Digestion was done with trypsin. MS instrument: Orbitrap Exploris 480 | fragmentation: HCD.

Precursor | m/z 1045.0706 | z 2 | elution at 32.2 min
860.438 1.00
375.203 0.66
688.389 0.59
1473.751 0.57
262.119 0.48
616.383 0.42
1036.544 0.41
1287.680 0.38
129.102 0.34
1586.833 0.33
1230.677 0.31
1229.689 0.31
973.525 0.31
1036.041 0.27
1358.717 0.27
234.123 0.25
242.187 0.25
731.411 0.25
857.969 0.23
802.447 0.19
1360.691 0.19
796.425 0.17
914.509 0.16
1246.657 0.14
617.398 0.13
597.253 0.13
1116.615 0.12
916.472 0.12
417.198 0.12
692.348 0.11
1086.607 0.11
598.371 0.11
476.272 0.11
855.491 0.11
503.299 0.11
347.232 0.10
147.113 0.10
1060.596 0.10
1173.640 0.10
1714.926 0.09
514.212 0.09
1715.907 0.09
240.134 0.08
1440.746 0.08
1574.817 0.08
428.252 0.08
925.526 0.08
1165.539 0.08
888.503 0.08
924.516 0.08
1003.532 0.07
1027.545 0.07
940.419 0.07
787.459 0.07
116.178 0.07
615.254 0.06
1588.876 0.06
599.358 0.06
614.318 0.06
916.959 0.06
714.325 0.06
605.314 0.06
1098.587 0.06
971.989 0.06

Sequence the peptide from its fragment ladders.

Precursor m/z = 1045.0706, charge = 2+, neutral mass = 2088.127 Da.

Reading from the C-terminal end, the y series starts at water plus a proton (19.018):
y1 147.113: +128.095 = K
y3 347.232: +200.119 = a gap (could be L/I + S, or T + V, in either order)
y4 476.272: +129.040 = E
y5 605.314: +129.042 = E
y6 692.348: +87.034 = S
y8 860.438: +168.090 = a gap (could be A + P, in either order)
y9 973.525: +113.087 = L/I
y10 1086.607: +113.082 = L/I
y11 1173.640: +87.033 = S
y? 1287.680: +114.040 = a mass that would fit N, or G + G
y? 1358.717: +71.037 = A
y? 1473.751: +115.034 = D
y? 1586.833: +113.082 = L/I
y? 1714.926: +128.093 = K
MH+ minus the last y ion: 374.21 = a stretch that the mass alone does not identify

The b series is read from the N-terminus and starts from a proton (1.007):
b2 262.119: +261.112 = a gap (could be F + N, in either order)
b3 375.203: +113.084 = L/I
b4 503.299: +128.096 = K
b5 616.383: +113.084 = L/I
b6 731.411: +115.028 = D
b7 802.447: +71.036 = A
b? 1003.532: +201.085 = a gap (could be N + S, in either order)
b? 1116.615: +113.083 = L/I
b? 1229.689: +113.074 = L/I

Combined: {261.112}LKLDA{114.040}SLL{168.090}SEE{200.119}K. These steps give only the mass of each gap. Mass does not tell L from I, so L stands for either.

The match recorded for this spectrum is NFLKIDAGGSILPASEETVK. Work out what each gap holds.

NF accounts for the 261.112 gap (calc. 261.111).
GG accounts for the 114.040 gap (calc. 114.043).
PA accounts for the 168.090 gap (calc. 168.090).
TV accounts for the 200.119 gap (calc. 200.116).
Calculated mass 2088.110 Da; observed 2088.127 Da.

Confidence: secure
Interpreted peaks:
860.438: y8
375.203: b3
1473.751: y15
262.119: b2
616.383: b5
1036.544: prec-NH3^2+
1287.680: y13
129.102: y1-H2O
1586.833: y16
1229.689: b12
973.525: y9
1358.717: y14
234.123: a2
242.187: int(LK)
731.411: b6
857.969: y17^2+
802.447: b7
914.509: y18^2+
1116.615: b11
692.348: y6
1086.607: y10
598.371: b5-H2O
476.272: y4
503.299: b4
347.232: y3
147.113: y1
1173.640: y11
1714.926: y17
514.212: int(PASEE)
428.252: int(KIDA)
1003.532: b10
599.358: b5-NH3
605.314: y5
1098.587: b11-H2O
Another precursor seems to contribute: SSLEVTLNGETATVPLTTEK (2+), giving b4 417.198, y6 688.389, y7 787.459, y8 888.503, y10 1060.596, y12 1246.657, y13 1360.691